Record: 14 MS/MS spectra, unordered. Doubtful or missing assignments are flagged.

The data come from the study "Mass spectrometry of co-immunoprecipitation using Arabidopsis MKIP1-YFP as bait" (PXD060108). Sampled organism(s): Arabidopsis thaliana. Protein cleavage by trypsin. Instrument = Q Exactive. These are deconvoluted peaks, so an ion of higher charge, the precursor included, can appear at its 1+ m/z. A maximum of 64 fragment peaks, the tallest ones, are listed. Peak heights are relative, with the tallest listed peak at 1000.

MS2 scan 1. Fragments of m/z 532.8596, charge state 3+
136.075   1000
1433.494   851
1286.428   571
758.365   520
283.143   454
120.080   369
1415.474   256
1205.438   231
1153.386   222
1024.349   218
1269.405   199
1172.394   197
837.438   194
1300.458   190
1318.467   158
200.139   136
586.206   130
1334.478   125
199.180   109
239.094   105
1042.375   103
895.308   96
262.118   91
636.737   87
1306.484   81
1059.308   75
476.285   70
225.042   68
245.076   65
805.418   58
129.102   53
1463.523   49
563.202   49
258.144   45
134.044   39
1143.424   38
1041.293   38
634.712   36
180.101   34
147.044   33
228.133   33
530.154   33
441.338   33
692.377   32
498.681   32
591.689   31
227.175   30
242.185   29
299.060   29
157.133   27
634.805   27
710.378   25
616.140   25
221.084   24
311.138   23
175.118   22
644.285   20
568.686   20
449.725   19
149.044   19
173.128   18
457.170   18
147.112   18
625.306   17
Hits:
1. YFNIAENEGEEED plus a calcium ion in place of two protons (+37.947 Da), site not determined: very likely
Identified fragments: 134.044 y1 | 616.140 y5 | 1059.308 y9 | 1172.394 y10 | 1286.428 y11 | 1433.494 y12 | 311.138 b2 | 1205.438 b10 | 1334.478 b11 | 1463.523 b12 | 245.076 y2-H2O | 1041.293 y9-H2O | 1269.405 y11-NH3 | 1415.474 y12-H2O | 283.143 a2 | 1306.484 a11 | 200.139 internal NI-CO | 228.133 internal NI | 262.118 internal FN | 120.080 immonium F | 136.075 immonium Y

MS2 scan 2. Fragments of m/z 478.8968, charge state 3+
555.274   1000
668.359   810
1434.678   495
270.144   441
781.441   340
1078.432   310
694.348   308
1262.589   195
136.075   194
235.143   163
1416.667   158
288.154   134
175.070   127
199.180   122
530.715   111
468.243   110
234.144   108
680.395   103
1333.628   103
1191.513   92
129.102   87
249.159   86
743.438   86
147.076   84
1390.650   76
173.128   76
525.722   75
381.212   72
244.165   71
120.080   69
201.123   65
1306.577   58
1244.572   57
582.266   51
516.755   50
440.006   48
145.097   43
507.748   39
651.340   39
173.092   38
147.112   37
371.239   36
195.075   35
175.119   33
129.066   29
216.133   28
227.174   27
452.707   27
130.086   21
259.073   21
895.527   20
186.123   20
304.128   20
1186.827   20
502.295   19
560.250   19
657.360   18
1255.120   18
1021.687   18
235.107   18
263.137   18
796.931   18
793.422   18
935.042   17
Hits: unidentified

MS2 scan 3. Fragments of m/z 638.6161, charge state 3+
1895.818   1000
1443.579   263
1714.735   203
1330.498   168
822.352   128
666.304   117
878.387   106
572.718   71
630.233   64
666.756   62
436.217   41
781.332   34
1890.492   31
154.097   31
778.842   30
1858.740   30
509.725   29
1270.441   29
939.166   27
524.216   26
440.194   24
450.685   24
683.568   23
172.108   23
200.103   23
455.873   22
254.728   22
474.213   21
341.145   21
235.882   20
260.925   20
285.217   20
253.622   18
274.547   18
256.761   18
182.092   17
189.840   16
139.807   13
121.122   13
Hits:
1. QAASLLADEDPDETSSSR plus a sodium ion in place of a proton (+21.982 Da), site not determined: very likely
Identified fragments: 436.217 y4 | 666.304 y6 | 781.332 y7 | 878.387 y8 | 572.718 y10++ | 630.233 y11++ | 1330.498 y12 | 1443.579 y13 | 778.842 y14++ | 822.352 y15++ | 1714.735 y16 | 200.103 b2 | 182.092 b2-H2O | 341.145 b4-NH3 | 172.108 a2

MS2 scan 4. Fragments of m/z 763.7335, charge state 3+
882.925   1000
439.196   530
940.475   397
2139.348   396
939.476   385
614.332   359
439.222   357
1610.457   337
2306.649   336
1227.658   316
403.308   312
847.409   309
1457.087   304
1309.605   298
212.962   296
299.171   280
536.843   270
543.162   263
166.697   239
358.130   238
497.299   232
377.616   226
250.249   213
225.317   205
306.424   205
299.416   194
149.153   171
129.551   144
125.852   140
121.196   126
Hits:
1. VAQLLADGVIPNEYGINPQQK, carrying a sodium ion in place of a proton (+21.982 Da) at an undetermined site: toss-up
Identified fragments: 614.332 y5 | 1309.605 y11 | 847.409 y15++ | 882.925 y16++ | 939.476 y17++ | 299.171 b3

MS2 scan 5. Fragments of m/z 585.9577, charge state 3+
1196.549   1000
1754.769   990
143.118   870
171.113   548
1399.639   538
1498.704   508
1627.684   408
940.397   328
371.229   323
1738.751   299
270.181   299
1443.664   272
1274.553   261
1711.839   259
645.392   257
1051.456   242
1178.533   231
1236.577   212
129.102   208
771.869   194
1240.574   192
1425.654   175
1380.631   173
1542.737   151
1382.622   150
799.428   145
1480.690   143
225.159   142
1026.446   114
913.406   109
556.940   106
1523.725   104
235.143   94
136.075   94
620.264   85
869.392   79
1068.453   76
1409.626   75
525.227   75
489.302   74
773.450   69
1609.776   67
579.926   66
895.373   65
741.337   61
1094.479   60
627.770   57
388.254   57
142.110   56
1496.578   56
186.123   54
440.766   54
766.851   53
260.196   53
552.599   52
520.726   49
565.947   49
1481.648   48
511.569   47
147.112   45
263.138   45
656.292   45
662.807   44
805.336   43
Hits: unidentified

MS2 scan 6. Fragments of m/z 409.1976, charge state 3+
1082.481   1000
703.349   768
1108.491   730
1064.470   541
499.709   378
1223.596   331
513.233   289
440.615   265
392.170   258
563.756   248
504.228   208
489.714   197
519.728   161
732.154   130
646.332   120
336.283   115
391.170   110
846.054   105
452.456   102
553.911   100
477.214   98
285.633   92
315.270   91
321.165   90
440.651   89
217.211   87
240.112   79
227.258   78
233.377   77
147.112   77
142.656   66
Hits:
1. VTIEPWVDTK + a calcium ion in place of two protons (+37.947 Da) (site open): toss-up
Identified fragments: 147.112 y1 | 392.170 y6++ | 513.233 y8++ | 563.756 y9++ | 504.228 y8-H2O++ | 1108.491 y9-H2O

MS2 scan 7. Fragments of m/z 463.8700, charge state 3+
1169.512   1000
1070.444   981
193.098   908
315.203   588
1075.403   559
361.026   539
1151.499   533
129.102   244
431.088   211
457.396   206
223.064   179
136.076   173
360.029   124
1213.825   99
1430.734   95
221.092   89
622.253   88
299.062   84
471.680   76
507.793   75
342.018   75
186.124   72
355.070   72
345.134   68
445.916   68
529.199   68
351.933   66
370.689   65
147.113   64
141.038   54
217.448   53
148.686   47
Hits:
1. GYVASNSKDDPAK with a calcium ion in place of two protons (+37.947 Da); the site is not settled: toss-up
Identified fragments: 147.113 y1 | 315.203 y3 | 1070.444 y10 | 1169.512 y11 | 221.092 b2 | 1075.403 b10 | 622.253 b12++ | 129.102 y1-H2O | 1151.499 y11-H2O | 529.199 b10-H2O++ | 193.098 a2 | 136.076 immonium Y

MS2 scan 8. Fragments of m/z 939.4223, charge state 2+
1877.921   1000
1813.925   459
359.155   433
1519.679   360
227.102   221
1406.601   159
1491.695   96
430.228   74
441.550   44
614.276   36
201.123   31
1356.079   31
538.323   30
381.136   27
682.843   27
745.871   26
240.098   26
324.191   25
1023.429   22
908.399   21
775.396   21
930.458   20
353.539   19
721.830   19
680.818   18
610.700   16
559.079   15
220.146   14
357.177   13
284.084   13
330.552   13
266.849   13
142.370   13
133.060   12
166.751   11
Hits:
1. DIQQEIQDGEVEIPEN + a sodium ion in place of a proton (+21.982 Da) (site open): toss-up
Identified fragments: 133.060 y1 | 359.155 y3 | 908.399 y8 | 1023.429 y9 | 357.177 b3 | 614.276 b5 | 1406.601 b12 | 1519.679 b13 | 201.123 a2 | 1491.695 a13

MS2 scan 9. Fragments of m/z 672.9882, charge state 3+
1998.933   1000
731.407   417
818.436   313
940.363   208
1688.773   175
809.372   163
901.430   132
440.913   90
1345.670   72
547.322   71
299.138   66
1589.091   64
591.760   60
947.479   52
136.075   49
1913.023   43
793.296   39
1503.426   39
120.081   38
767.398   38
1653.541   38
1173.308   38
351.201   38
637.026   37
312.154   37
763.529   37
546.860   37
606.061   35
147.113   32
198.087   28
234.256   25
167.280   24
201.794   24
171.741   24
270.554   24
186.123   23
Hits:
1. QSLASEDGFIESPSPVGFK with a sodium ion in place of a proton (+21.982 Da); the site is not settled: very likely
Identified fragments: 147.113 y1 | 351.201 y3 | 547.322 y5 | 731.407 y7 | 818.436 y8 | 947.479 y9 | 809.372 y15++ | 1688.773 y16 | 901.430 y17++ | 198.087 b2-H2O | 312.154 b3-NH3 | 793.296 b8-NH3 | 940.363 b9-NH3 | 120.081 immonium F

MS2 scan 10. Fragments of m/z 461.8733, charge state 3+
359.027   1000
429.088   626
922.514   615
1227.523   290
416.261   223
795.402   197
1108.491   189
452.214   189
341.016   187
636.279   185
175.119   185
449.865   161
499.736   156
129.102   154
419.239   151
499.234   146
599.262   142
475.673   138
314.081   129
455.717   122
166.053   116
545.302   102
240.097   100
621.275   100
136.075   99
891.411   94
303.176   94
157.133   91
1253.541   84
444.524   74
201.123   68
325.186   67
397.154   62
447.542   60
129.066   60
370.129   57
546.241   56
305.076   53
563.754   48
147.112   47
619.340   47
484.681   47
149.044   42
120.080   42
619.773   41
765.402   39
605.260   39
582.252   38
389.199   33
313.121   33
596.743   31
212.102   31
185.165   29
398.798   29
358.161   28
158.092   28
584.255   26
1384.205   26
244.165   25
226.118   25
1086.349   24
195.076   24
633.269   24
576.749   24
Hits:
1. EQESDIVELQR with a calcium ion in place of two protons (+37.947 Da); the site is not settled: very likely
Identified fragments: 175.119 y1 | 303.176 y2 | 416.261 y3 | 545.302 y4 | 455.717 y7++ | 499.234 y8++ | 563.754 y9++ | 158.092 y1-NH3 | 1108.491 y9-H2O | 240.097 b2-H2O | 499.736 y8++ isotope

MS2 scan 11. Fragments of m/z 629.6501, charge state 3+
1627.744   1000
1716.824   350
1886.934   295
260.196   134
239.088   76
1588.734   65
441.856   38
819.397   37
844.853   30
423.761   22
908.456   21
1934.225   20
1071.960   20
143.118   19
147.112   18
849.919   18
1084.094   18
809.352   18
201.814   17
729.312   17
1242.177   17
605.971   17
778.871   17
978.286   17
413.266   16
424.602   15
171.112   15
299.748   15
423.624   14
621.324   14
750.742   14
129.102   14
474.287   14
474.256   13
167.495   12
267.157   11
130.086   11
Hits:
1. AVANQVVDNYYRPDLK with a sodium ion in place of a proton (+21.982 Da) (unlocalised): toss-up
Identified fragments: 147.112 y1 | 260.196 y2 | 1716.824 y14 | 908.456 y15++ | 605.971 y15+++ | 171.112 b2 | 819.397 b8 | 1627.744 b14 | 129.102 y1-H2O | 130.086 y1-NH3 | 849.919 y14-H2O++ | 143.118 a2 | 1886.934 parent

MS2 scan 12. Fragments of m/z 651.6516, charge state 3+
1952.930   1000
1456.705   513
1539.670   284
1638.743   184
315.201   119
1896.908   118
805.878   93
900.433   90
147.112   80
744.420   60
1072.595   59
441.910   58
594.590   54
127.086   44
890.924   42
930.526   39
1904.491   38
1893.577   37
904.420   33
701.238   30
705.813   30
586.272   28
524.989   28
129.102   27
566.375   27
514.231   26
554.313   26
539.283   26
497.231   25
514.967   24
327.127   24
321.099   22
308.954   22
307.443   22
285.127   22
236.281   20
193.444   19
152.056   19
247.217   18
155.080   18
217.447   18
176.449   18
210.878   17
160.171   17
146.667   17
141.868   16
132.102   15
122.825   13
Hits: no peptide assigned

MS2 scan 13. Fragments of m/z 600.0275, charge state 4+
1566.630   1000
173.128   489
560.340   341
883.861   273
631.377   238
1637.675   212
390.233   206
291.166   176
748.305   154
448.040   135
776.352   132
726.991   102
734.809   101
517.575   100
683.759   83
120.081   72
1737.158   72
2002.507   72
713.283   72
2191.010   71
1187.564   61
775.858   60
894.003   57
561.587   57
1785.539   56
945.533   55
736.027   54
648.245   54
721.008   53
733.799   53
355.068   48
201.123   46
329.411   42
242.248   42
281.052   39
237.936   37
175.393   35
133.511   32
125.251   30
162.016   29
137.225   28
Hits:
1. SIDGGAAAGFPESPEAAAEAGLVSGK, carrying a calcium ion in place of two protons (+37.947 Da) at an undetermined site: toss-up
Identified fragments: 291.166 y3 | 390.233 y4 | 560.340 y6 | 631.377 y7 | 775.858 y16++ | 201.123 b2 | 1566.630 b17 | 1637.675 b18 | 173.128 a2 | 120.081 immonium F

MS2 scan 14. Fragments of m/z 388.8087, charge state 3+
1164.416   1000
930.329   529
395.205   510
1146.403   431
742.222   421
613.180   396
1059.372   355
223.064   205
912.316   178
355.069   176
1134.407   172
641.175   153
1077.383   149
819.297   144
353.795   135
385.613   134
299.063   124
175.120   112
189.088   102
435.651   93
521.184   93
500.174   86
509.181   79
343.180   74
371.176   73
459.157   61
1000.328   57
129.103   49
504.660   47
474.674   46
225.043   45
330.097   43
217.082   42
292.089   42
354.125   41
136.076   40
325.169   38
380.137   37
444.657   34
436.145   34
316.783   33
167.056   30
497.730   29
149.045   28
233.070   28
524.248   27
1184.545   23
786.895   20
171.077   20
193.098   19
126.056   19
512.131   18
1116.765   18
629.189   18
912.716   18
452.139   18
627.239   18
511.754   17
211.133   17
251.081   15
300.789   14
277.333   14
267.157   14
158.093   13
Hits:
1. SEEQEEGYR with a calcium ion in place of two protons (+37.947 Da); the site is not settled: very likely
Identified fragments: 175.120 y1 | 395.205 y3 | 524.248 y4 | 819.297 y6 | 474.674 y7++ | 316.783 y7+++ | 1077.383 y8 | 217.082 b2 | 641.175 b5 | 158.093 y1-NH3 | 930.329 y7-H2O | 1059.372 y8-H2O | 189.088 a2 | 613.180 a5 | 1164.416 parent | 136.076 immonium Y